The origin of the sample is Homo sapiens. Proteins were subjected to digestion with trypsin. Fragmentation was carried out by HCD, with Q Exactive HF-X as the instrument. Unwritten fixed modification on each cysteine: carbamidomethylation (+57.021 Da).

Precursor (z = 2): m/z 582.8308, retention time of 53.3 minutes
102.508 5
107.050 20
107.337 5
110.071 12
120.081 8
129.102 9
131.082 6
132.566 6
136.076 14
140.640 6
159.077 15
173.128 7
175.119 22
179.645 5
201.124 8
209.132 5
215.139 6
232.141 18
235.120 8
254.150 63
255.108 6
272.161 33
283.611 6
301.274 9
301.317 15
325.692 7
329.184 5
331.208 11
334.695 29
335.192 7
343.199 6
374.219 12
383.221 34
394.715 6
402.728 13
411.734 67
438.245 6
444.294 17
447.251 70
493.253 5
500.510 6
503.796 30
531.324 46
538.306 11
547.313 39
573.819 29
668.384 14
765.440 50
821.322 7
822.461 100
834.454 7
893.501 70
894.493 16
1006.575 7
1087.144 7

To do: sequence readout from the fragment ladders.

Charge 2+ and m/z 582.8308 put the neutral mass of the precursor at 1163.647 Da.

y series from the C-terminal end, starting value H2O + H+ (19.018):
y1 175.119: +156.101 = R
y2 232.141: +57.022 = G
y3 331.208: +99.067 = V
y4 444.294: +113.086 = L/I
y5 531.324: +87.030 = S
y6 668.384: +137.060 = H
y7 765.440: +97.056 = P
y8 822.461: +57.021 = G
y9 893.501: +71.040 = A
y10 1006.575: +113.074 = L/I
Spacing between the final y ion and MH+: 158.08 = a gap, perhaps A + S, or G + T

With a proton (1.007) as the starting point, the b ladder from the N-terminus reads:
b2 159.077: +158.070 = a gap, perhaps A + S, or G + T
b3 272.161: +113.084 = L/I
b4 343.199: +71.038 = A
b(n) 834.454: +491.255 = a gap (residues unknown)
The whole peptide (MH+ - H2O) lies 312.19 above the last b ion, matching a gap consistent with R + R

Partial sequence: <158.070>LAGPHSLVGR. L stands for leucine or isoleucine, which have the same mass.

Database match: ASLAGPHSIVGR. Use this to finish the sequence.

AS accounts for the 158.070 gap (calc. 158.069).
The whole peptide comes to 1163.641 Da, against 1163.647 measured.

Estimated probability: 0.99
Explained peaks:
175.119 → y1
232.141 → y2
331.208 → y3
444.294 → y4
531.324 → y5
668.384 → y6
334.695 → y6^2
765.440 → y7
383.221 → y7^2
822.461 → y8
411.734 → y8^2
893.501 → y9
447.251 → y9^2
1006.575 → y10
503.796 → y10^2
547.313 → y11^2
159.077 → b2
272.161 → b3
343.199 → b4
834.454 → b9
325.692 → y6-H2O^2
374.219 → y7-H2O^2
402.728 → y8-H2O^2
438.245 → y9-H2O^2
538.306 → y11-H2O^2
254.150 → b3-H2O
131.082 → a2
573.819 → precursor-H2O^2
173.128 → int(SL-CO)
201.124 → int(SL)
235.120 → int(PH)
329.184 → int(SLAG)
110.071 → H immonium